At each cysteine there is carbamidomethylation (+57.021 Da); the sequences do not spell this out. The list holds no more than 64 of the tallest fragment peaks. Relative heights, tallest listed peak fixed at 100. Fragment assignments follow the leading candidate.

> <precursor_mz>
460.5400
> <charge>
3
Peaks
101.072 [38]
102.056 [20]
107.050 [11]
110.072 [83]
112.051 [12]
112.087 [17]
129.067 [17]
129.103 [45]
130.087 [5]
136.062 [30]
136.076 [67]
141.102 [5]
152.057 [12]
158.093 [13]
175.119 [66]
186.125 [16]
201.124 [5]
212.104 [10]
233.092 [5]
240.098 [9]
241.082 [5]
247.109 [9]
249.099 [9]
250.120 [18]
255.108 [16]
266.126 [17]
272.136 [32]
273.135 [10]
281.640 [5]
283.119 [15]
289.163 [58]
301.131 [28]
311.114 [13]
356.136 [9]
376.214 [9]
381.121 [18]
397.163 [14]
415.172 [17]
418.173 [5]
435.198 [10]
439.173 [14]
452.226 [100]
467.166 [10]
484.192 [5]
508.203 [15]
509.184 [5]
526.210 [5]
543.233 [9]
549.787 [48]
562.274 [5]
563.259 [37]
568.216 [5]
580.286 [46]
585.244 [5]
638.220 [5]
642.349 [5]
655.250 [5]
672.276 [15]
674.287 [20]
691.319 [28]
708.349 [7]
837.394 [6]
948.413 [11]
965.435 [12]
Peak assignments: imm. Q = 101.072 | imm. E = 102.056 | imm. H = 110.072 | imm. R-NH3 = 112.087 | imm. Y = 136.076 | y1-NH3 = 158.093 | y1 = 175.119 | a2 = 250.120 | internal HQ = 266.126 | y2-NH3 = 272.136 | internal YH-CO = 273.135 | y2 = 289.163 | internal YH = 301.131 | b3-H2O = 397.163 | b3 = 415.172 | y3-NH3 = 435.198 | y3 = 452.226 | b4-NH3 = 526.210 | b4 = 543.233 | y4-H2O = 562.274 | y4-NH3 = 563.259 | y4 = 580.286 | b5-NH3 = 655.250 | b5 = 672.276 | y5-NH3 = 691.319 | y5 = 708.349 | y6 = 837.394 | y7-NH3 = 948.413 | y7 = 965.435
Proposed peptide: NYHQEQQYNR, 0.99
Modified residues: none | Formula: C58H82N20O20 | Calculated mass: 1378.6014 Da | Error: -2.4 ppm | Cleavages seen: 7 of 9 | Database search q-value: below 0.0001 | Protein match: Uncharacterized protein (NCU00541, V5IQL3) | Residues: 159-168 | Stretches of unproven order: N1-H3

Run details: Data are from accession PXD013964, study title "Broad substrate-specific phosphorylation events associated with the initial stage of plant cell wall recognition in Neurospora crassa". The sample material stems from Neurospora crassa. Enzyme used for proteolysis: trypsin. Analysis was carried out on Q Exactive.